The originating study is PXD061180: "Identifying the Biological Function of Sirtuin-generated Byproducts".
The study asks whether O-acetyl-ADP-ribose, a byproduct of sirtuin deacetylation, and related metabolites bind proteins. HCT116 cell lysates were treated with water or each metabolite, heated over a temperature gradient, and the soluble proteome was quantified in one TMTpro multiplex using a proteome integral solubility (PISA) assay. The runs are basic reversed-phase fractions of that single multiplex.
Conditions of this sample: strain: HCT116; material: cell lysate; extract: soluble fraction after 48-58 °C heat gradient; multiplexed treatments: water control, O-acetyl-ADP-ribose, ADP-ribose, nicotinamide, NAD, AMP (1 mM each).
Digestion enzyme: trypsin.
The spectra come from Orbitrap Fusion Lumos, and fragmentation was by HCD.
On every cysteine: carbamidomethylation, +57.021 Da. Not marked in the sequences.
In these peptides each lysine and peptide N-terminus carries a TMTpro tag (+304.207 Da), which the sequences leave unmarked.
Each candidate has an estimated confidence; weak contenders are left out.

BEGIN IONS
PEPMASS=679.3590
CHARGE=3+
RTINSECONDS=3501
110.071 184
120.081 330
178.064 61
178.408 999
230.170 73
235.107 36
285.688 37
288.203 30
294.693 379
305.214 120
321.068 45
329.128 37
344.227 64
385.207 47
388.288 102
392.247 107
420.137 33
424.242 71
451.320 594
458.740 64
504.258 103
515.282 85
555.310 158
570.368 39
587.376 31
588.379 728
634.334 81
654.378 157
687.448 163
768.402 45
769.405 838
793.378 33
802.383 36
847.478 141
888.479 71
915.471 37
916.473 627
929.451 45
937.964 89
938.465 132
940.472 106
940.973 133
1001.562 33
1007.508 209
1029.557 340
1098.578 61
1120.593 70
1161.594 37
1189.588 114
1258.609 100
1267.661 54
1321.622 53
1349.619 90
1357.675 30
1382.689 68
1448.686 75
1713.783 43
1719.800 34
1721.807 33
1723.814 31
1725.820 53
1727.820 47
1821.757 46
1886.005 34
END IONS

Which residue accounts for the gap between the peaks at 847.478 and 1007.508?
The two peaks differ by 160.030; this matches cysteine (C) with carbamidomethylation, residue mass 160.031.

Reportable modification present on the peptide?
Nope.

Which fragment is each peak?
| m/z | ion |
|---|---|
| 769.405 | b4 |
| 588.379 | y2 |
| 916.473 | b5 |
| 451.320 | y1 |
| 294.693 | y2++ |
| 1029.557 | b6 |
| 120.081 | imm. F |
| 1007.508 | y5 |
| 110.071 | imm. H |
| 687.448 | y3 |
| 555.310 | b2 |
| 654.378 | b3 |
| 847.478 | y4 |
| 305.214 | tag ion |
| 1189.588 | b7 |
| 392.247 | b1 |
| 504.258 | y5++ |
| 1349.619 | b8 |
| 634.334 | y7++ |
| 1448.686 | b9 |
| 424.242 | y4++ |
| 888.479 | a5 |
| 1120.593 | y6 |
| 1382.689 | y8 |
| 344.227 | y3++ |
| 1267.661 | y7 |
| 1321.622 | a8 |
| 321.068 | internal CC |
| 570.368 | y2-H2O |
| 1161.594 | a7 |
| 1001.562 | a6 |
| 793.378 | b10++ |
| 420.137 | internal CCV |

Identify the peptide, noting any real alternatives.
* SYVDFLCCVHK 99%

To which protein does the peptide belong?
Protein transport protein Sec24D (SEC24D, O94855), residues 1015 to 1025.

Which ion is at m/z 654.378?
Peak m/z 654.378 -> b3: the first 3 residues (SYV), charge 1+.

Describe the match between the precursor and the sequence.
Compared with the calculated m/z (679.3578), the error amounts to +1.7 ppm.

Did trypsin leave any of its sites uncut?
None.